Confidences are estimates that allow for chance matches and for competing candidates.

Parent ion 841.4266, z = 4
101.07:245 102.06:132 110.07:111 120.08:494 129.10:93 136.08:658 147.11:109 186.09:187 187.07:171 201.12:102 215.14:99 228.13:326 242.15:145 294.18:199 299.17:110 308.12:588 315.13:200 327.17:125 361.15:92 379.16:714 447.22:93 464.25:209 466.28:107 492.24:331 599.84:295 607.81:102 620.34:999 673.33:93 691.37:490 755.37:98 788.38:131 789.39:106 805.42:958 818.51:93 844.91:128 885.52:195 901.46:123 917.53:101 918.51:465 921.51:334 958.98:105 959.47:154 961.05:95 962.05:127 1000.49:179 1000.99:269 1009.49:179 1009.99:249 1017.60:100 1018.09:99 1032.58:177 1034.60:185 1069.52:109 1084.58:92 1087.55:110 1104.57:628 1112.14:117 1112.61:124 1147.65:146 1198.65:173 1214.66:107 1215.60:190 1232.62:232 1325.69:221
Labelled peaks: [(147.11, "y1 +K"), (294.18, "y2 +F"), (620.34, "y5 +PTQ"), (691.37, "y6 +A"), (805.42, "y7 +N"), (918.51, "y8 +L"), (1104.57, "y10 +GE"), (1232.62, "y11 +Q"), (308.12, "b3 +SGY"), (379.16, "b4 +A"), (492.24, "b5 +I"), (844.91, "b15++"), (901.46, "b16++ +L"), (1009.49, "b18++ +DT"), (129.10, "y1-H2O"), (1087.55, "y10-NH3"), (1215.60, "y11-NH3"), (607.81, "y11-H2O++"), (361.15, "b4-H2O"), (673.33, "b7-H2O"), (1000.49, "b18-H2O++"), (1000.99, "b18-NH3++"), (464.25, "a5"), (186.09, "internal QG"), (187.07, "internal AD"), (215.14, "internal TI"), (228.13, "internal VQ"), (242.15, "internal IQ"), (299.17, "internal IQG"), (315.13, "internal QAD"), (327.17, "internal PTQ"), (101.07, "immonium Q"), (102.06, "immonium E"), (120.08, "immonium F"), (136.08, "immonium Y"), (1009.99, "b18++ isotope")]
Suggested sequence: SGYAIQADEEQLRVQLDTIQGELNAPTQFK
Match probability: 99%
Alternative assignments: nothing close
Mods: none; Calculated mass: 3361.6790 Da; Precursor mass error: -0.5 ppm; Backbone bonds with an ion: 14 of 29; Protein match: Nucleoporin p54 (NUP54, Q7Z3B4); Residues: 399-428

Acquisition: Sample organism: Homo sapiens. Recorded for this sample: extract: whole proteome; method: triplex SILAC (light/medium/heavy), basic reversed-phase fractionation, Q Exactive; silac mix: light lenalidomide 1 uM, medium lenalidomide 10 uM, heavy DMSO; fraction: 10. Digest: trypsin. Fragmentation type: HCD.